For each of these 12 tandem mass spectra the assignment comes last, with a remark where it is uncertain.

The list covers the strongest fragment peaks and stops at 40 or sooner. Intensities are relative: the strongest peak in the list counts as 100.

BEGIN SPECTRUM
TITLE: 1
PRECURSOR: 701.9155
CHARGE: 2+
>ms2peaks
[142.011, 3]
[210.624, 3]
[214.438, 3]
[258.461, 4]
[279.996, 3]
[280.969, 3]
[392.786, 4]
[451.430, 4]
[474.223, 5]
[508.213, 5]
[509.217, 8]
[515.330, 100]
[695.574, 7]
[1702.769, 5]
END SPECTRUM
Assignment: unknown
Precursor neutral mass: 1401.816 Da

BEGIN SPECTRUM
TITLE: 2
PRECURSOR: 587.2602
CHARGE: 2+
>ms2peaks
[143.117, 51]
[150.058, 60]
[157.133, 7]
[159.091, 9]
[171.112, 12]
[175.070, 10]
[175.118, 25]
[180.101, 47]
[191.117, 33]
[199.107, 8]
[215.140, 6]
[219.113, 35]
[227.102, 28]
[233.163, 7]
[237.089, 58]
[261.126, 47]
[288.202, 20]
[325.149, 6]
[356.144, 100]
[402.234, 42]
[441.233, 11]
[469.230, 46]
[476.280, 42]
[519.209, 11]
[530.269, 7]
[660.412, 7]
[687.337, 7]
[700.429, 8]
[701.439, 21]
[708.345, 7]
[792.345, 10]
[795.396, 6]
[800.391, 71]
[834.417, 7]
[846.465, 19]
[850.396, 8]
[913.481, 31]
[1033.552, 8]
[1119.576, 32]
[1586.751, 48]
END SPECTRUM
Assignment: AFYPEEISSM
Estimated confidence: 99%
Precursor error: -0.1 ppm
Matched intensity: 20%
Precursor neutral mass: 1172.506 Da
Termini: one end was not made by the enzyme
Residues the ladder does not order: A1-F2, P4-I7
Annotated peaks: 150.06 y1; 191.12 a2; 219.11 b2; 237.09 y2; 792.35 y7; 850.40 b7

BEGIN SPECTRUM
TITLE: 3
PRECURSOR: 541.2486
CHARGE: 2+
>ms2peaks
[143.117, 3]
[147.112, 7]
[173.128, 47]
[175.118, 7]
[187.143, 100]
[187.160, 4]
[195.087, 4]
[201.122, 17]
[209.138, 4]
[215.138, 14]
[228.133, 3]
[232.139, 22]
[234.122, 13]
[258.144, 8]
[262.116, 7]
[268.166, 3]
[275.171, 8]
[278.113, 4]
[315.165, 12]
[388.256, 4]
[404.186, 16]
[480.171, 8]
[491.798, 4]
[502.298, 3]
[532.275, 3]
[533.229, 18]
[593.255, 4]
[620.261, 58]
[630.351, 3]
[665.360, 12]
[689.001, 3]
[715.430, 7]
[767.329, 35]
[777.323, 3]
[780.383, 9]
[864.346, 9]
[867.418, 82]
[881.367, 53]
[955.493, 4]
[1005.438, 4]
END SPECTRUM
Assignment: SLNFSEGDGR
Estimated confidence: 99%
Precursor error: -0.9 ppm
Matched intensity: 50%
Precursor neutral mass: 1080.483 Da
Termini: one end was not made by the enzyme
Residues the ladder does not order: S1-L2, G7-D8
Annotated peaks: 173.13 a2; 175.12 y1; 201.12 b2; 228.13 internal LN; 232.14 y2; 234.12 internal NF-CO; 262.12 internal NF; 315.17 b3; 404.19 y4; 533.23 y5; 620.26 y6; 767.33 y7; 864.35 y8-NH3; 881.37 y8

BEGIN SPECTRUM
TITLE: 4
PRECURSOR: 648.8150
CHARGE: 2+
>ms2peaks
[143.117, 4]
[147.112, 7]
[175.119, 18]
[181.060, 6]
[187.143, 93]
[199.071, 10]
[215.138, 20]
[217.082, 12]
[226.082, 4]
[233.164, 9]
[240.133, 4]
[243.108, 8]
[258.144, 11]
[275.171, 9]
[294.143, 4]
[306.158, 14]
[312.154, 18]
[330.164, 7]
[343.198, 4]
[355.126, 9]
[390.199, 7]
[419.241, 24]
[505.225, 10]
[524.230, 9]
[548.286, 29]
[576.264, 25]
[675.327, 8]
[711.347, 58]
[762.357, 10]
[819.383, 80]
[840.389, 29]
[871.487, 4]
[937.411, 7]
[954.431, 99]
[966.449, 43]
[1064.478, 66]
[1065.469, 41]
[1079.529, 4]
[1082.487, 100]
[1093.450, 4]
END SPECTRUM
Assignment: TLQNEYELMR
Estimated confidence: 99%
Precursor error: -2.0 ppm
Matched intensity: 66%
Precursor neutral mass: 1295.615 Da
Termini: one end was not made by the enzyme
Residues the ladder does not order: T1-L2
Annotated peaks: 175.12 y1; 187.14 a2; 215.14 b2; 243.11 internal QN; 306.16 y2; 343.20 b3; 419.24 y3; 548.29 y4; 711.35 y5; 840.39 y6; 937.41 y7-NH3; 954.43 y7; 1064.48 y8-H2O; 1065.47 y8-NH3; 1082.49 y8

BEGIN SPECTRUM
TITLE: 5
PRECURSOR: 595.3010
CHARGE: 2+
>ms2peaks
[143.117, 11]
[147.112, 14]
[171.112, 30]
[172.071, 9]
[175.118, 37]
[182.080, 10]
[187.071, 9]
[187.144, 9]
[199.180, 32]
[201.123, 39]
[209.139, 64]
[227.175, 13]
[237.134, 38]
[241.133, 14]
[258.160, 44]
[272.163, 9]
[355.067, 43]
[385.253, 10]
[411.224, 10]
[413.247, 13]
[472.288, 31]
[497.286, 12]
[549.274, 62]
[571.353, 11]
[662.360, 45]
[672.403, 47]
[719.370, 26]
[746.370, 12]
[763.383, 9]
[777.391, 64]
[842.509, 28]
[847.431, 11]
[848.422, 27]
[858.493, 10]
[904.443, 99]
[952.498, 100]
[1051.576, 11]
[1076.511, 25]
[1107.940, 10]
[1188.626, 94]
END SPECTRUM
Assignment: LGNGADLPNYR
Estimated confidence: 99%
Precursor error: -1.1 ppm
Matched intensity: 25%
Precursor neutral mass: 1188.587 Da
Termini: one end was not made by the enzyme
Residues the ladder does not order: N3-G4, P8-Y10
Annotated peaks: 143.12 a2; 171.11 b2; 175.12 y1; 549.27 y4; 662.36 y5; 777.39 y6; 848.42 y7; 1076.51 y10

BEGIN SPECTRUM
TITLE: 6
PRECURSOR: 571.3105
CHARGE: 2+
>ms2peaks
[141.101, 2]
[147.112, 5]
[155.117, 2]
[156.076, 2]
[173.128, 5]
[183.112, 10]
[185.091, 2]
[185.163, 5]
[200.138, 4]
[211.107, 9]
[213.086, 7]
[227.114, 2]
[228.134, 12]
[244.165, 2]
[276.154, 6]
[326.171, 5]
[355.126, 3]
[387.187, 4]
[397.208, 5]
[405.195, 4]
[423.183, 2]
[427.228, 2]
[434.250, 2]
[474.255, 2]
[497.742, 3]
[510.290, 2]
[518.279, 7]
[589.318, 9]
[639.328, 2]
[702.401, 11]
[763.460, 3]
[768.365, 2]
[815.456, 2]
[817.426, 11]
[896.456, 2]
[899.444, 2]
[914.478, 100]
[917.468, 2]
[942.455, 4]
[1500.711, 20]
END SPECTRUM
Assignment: INPDLALEEK
Estimated confidence: 99%
Precursor error: +3.3 ppm
Matched intensity: 73%
Precursor neutral mass: 1140.606 Da
Termini: one end was not made by the enzyme
Residues the ladder does not order: I1-N2
Annotated peaks: 147.11 y1; 185.09 internal PD-CO; 200.14 a2; 211.11 b2-NH3; 213.09 internal PD; 228.13 b2; 276.15 y2; 326.17 internal PDL; 387.19 y3-H2O; 397.21 internal PDLA; 405.20 y3; 423.18 b4-NH3; 510.29 internal PDLAL; 518.28 y4; 589.32 y5; 639.33 internal PDLALE; 702.40 y6; 817.43 y7; 896.46 y8-H2O; 914.48 y8

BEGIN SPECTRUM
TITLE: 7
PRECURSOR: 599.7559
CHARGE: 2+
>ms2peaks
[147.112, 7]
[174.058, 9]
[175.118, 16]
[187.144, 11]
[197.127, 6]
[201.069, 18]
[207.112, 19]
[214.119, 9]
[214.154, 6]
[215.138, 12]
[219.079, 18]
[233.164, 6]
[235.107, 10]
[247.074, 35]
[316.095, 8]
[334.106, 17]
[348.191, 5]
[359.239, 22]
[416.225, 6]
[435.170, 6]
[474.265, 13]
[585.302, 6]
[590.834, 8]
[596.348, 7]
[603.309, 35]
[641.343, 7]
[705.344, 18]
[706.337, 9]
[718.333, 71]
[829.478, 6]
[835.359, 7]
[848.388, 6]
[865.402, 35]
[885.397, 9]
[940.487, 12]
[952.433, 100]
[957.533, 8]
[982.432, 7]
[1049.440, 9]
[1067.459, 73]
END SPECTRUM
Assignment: MDSFDEDLAR
Estimated confidence: 99%
Precursor error: +0.0 ppm
Matched intensity: 70%
Precursor neutral mass: 1197.497 Da
Residues the ladder does not order: L8-A9
Annotated peaks: 175.12 y1; 207.11 internal SF-CO; 219.08 a2; 235.11 internal SF; 247.07 b2; 316.10 b3-H2O; 334.11 b3; 359.24 y3; 474.27 y4; 585.30 y5-H2O; 603.31 y5; 718.33 y6; 865.40 y7; 952.43 y8; 1049.44 y9-H2O; 1067.46 y9

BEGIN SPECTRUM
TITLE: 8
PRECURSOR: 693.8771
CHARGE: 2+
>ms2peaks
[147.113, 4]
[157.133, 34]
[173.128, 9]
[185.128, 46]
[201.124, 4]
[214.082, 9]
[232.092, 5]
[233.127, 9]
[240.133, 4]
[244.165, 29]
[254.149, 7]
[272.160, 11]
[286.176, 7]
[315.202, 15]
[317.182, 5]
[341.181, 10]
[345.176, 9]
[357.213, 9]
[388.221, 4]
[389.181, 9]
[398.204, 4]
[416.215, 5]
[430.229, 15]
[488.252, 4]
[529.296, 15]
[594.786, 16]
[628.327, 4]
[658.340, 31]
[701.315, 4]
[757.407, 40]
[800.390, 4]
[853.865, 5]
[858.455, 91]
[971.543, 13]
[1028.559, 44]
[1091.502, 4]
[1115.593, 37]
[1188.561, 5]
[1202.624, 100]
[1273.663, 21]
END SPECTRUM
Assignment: IASSGLTVEVDAPK
Estimated confidence: 99%
Precursor error: -0.4 ppm
Matched intensity: 88%
Precursor neutral mass: 1385.740 Da
Termini: one end was not made by the enzyme
Residues the ladder does not order: none
Annotated peaks: 147.11 y1; 157.13 a2; 173.13 internal TV-CO; 185.13 b2; 201.12 internal TV; 214.08 internal SSG-H2O; 232.09 internal SSG; 244.17 y2; 254.15 b3-H2O; 272.16 b3; 315.20 y3; 341.18 b4-H2O; 345.18 internal SSGL; 388.22 a5; 398.20 b5-H2O; 416.22 b5; 430.23 y4; 529.30 b6; 628.33 y13-H2O^2; 658.34 y6; 757.41 y7; 858.46 b9; 971.54 y9; 1028.56 y10; 1115.59 y11; 1202.62 y12; 1273.66 y13

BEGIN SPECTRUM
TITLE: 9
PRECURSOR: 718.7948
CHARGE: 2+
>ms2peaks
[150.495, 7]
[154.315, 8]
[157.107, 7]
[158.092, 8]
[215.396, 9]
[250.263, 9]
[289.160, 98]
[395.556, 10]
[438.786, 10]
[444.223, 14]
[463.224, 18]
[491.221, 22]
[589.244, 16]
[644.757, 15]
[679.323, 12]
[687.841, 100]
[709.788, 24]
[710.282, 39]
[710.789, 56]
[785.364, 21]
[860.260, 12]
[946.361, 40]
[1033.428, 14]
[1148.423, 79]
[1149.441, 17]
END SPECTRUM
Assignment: RGDMEQNDSDNR
Estimated confidence: 75%
Precursor neutral mass: 1435.575 Da
Annotated peaks: 157.11 y1-H2O; 158.09 y1-NH3; 289.16 y2; 491.22 y4; 589.24 b5; 709.79 precursor-H2O^2; 710.28 precursor-NH3^2; 710.79 precursor-NH3^2 iso1; 946.36 b8; 1148.42 b10

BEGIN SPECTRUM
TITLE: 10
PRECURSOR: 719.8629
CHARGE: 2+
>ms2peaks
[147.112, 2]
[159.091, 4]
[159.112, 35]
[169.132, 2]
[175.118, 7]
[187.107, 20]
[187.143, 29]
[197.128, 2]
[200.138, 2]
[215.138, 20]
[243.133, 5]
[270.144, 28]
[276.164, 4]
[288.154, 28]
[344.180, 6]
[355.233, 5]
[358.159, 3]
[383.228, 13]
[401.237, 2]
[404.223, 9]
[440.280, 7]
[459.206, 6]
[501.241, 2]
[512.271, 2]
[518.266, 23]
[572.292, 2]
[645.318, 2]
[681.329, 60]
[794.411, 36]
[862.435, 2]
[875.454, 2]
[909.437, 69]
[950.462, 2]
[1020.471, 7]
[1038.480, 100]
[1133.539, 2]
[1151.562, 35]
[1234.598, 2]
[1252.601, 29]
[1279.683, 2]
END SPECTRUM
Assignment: SVTLEDLYNGATR
Estimated confidence: 99%
Precursor error: +0.9 ppm
Matched intensity: 94%
Precursor neutral mass: 1437.711 Da
Termini: one end was not made by the enzyme
Residues the ladder does not order: S1-V2, G10-A11
Annotated peaks: 159.11 a2; 175.12 y1; 187.11 b2; 187.14 internal TL-CO; 197.13 internal TL-H2O; 215.14 internal TL; 243.13 internal LE; 270.14 b3-H2O; 276.16 y2; 288.15 b3; 344.18 internal TLE; 358.16 internal LED; 383.23 b4-H2O; 401.24 b4; 404.22 y4; 459.21 internal TLED; 501.24 y5-NH3; 512.27 b5-H2O; 518.27 y5; 681.33 y6; 794.41 y7; 909.44 y8; 1020.47 y9-H2O; 1038.48 y9; 1151.56 y10; 1234.60 y11-H2O; 1252.60 y11

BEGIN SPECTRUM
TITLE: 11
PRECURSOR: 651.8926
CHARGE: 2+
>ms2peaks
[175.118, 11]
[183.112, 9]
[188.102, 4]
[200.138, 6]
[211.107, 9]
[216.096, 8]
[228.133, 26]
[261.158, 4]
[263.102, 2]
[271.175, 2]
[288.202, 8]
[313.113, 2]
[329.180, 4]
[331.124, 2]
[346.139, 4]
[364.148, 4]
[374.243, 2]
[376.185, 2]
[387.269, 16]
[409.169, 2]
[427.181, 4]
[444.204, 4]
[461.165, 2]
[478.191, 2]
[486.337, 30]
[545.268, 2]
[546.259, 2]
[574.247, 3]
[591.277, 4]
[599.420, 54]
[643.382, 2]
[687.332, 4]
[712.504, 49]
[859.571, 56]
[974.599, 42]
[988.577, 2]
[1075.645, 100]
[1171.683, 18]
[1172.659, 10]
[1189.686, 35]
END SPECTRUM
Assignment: INTDFLLVVLR
Estimated confidence: 99%
Precursor error: -0.1 ppm
Matched intensity: 97%
Precursor neutral mass: 1301.771 Da
Termini: one end was not made by the enzyme
Residues the ladder does not order: none
Annotated peaks: 175.12 y1; 188.10 internal NT-CO; 200.14 a2; 211.11 b2-NH3; 216.10 internal NT; 228.13 b2; 261.16 internal FL; 263.10 internal DF; 271.18 y2-NH3; 288.20 y2; 313.11 internal NTD-H2O; 329.18 b3; 331.12 internal NTD; 346.14 internal TDF-H2O; 364.15 internal TDF; 374.24 internal FLL; 376.19 internal DFL; 387.27 y3; 427.18 b4-NH3; 444.20 b4; 478.19 internal NTDF; 486.34 y4; 574.25 b5-NH3; 591.28 b5; 599.42 y5; 643.38 precursor-NH3^2; 687.33 b6-NH3; 712.50 y6; 859.57 y7; 974.60 y8; 1075.65 y9; 1171.68 y10-H2O; 1172.66 y10-NH3; 1189.69 y10

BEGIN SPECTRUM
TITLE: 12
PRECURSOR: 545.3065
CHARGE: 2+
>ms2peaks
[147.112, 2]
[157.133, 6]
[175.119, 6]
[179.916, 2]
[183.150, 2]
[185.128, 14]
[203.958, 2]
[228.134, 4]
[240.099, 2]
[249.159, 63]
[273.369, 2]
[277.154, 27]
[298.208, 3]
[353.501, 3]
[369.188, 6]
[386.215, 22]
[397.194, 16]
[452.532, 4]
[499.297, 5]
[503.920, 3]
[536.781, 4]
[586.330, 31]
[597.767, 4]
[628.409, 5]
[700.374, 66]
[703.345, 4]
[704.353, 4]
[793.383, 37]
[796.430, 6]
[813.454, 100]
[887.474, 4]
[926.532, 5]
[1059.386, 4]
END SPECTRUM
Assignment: YIINSLPNR
Estimated confidence: 99%
Precursor error: +0.6 ppm
Matched intensity: 72%
Precursor neutral mass: 1088.598 Da
Termini: one end was not made by the enzyme
Residues the ladder does not order: P7-N8
Annotated peaks: 175.12 y1; 228.13 internal IN; 249.16 a2; 277.15 b2; 369.19 y3-NH3; 386.22 y3; 499.30 y4; 586.33 y5; 700.37 y6; 796.43 y7-NH3; 813.45 y7; 926.53 y8

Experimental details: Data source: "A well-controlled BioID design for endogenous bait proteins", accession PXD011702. The analysed material came from Homo sapiens. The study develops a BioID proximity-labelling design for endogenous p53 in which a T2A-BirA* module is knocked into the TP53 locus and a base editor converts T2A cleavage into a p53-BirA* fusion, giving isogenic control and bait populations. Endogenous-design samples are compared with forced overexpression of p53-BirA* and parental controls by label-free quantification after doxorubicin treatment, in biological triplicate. The enzyme used for digestion was trypsin. MS/MS acquired on Q Exactive. Peaks come from MaxQuant's processed lists, in which most multiply charged fragments are given as 1+.